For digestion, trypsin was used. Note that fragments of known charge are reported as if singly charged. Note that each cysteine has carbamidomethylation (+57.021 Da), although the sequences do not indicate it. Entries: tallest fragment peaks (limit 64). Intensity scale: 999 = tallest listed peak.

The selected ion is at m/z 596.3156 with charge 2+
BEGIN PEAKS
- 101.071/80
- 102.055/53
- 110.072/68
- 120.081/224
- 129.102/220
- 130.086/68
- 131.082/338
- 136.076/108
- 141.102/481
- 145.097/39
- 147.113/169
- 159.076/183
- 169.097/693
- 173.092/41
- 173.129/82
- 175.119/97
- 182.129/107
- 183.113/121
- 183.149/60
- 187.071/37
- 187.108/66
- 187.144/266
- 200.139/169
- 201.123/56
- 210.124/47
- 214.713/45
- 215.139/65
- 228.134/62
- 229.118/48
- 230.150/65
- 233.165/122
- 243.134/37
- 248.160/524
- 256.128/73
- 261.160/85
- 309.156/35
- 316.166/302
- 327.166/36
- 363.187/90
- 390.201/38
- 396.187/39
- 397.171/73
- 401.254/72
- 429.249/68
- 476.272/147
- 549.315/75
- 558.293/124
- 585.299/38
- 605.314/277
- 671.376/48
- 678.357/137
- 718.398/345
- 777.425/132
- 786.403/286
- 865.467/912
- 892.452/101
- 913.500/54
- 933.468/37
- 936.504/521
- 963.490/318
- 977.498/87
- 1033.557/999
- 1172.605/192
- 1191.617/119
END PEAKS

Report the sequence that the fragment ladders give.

Precursor m/z = 596.3156, charge = 2+, neutral mass = 1190.617 Da.

y series, C-terminal residue first, counted from water plus a proton (19.018):
y1 147.113: +128.095 = K
y2 248.160: +101.047 = T
y3 363.187: +115.027 = D
y4 476.272: +113.085 = L/I
y5 605.314: +129.042 = a mass that would fit E
y6 718.398: +113.084 = L/I
y7 865.467: +147.069 = F
y8 936.504: +71.037 = A
y9 1033.557: +97.053 = P
MH+ exceeds the last y ion by 158.07, corresponding to a gap that may be A + S, or G + T (this step gives no order)

With a proton (1.007) as the starting point, the b ladder from the N-terminus reads:
b2 159.076: +158.069 = a gap that may be A + S, or G + T (this step gives no order)
b3 256.128: +97.052 = P
b4 327.166: +71.038 = A

Result: [158.069 Da]PAFL[129.042 Da]LDTK, incomplete where a mass is shown. I and L are not distinguished.

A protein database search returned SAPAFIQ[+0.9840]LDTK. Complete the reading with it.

158.069 = SA (calculated 158.069)
129.042 = Q[+0.9840] (calculated 129.043)
Total: 1190.618 Da calculated, 1190.617 Da from the precursor.

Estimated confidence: very high, 99%
Fragment matches:
| m/z | ion |
|---|---|
| 1033.557 | y9 |
| 865.467 | y7 |
| 169.097 | internal-AP |
| 248.160 | y2 |
| 936.504 | y8 |
| 141.102 | internal-AP-CO |
| 718.398 | y6 |
| 131.082 | a2 |
| 316.166 | internal-PAF |
| 605.314 | y5 |
| 120.081 | immonium F |
| 129.102 | y1-H2O |
| 159.076 | b2 |
| 147.113 | y1 |
| 476.272 | y4 |
| 558.293 | internal-PAFIQ[+0.9840] |
| 233.165 | internal-FI-CO |
| 363.187 | y3 |
| 261.160 | internal-FI |
| 256.128 | b3 |
| 429.249 | internal-PAFI |
| 130.086 | y1-NH3 |
| 215.139 | internal-IQ[+0.9840]-CO |
| 230.150 | y2-H2O |
| 228.134 | a3 |
| 201.123 | internal-LD-CO |
| 671.376 | internal-PAFIQ[+0.9840]L |
| 229.118 | internal-LD |
| 390.201 | internal-FIQ[+0.9840] |
| 243.134 | internal-IQ[+0.9840] |
| 327.166 | b4 |
| 309.156 | b4-H2O |